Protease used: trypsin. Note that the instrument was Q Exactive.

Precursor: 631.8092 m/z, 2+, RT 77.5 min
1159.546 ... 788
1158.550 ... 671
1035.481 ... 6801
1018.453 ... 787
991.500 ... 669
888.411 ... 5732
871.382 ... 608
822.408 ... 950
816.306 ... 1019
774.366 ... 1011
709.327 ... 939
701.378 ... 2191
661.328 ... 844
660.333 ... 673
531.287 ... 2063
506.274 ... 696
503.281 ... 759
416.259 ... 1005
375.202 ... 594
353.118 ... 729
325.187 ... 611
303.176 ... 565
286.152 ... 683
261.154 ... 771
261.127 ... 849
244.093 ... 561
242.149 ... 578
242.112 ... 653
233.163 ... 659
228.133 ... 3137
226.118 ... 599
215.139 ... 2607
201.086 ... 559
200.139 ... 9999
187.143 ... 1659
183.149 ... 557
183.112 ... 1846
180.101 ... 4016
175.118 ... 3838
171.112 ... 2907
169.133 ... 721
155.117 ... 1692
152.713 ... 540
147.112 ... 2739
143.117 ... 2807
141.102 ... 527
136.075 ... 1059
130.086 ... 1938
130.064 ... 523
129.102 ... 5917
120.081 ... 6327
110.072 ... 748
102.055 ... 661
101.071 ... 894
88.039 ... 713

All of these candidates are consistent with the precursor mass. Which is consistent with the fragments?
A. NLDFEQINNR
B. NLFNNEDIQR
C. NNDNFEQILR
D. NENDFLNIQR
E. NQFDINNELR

Answer B: NLFNNEDIQR.

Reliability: 0.99
Assignments: Imm-D = 88.039; Imm-Q = 101.071; Imm-E = 102.055; Imm-F = 120.081; y1 = 175.118; a2 = 200.139; b2 = 228.133; internal-IQ = 242.149; internal-NE = 244.093; y2-17 = 286.152; y2 = 303.176; b3 = 375.202; y3 = 416.259; y4 = 531.287; y5 = 660.333; y6 = 774.366; y7-17 = 871.382; y7 = 888.411; y8-17 = 1018.453; y8 = 1035.481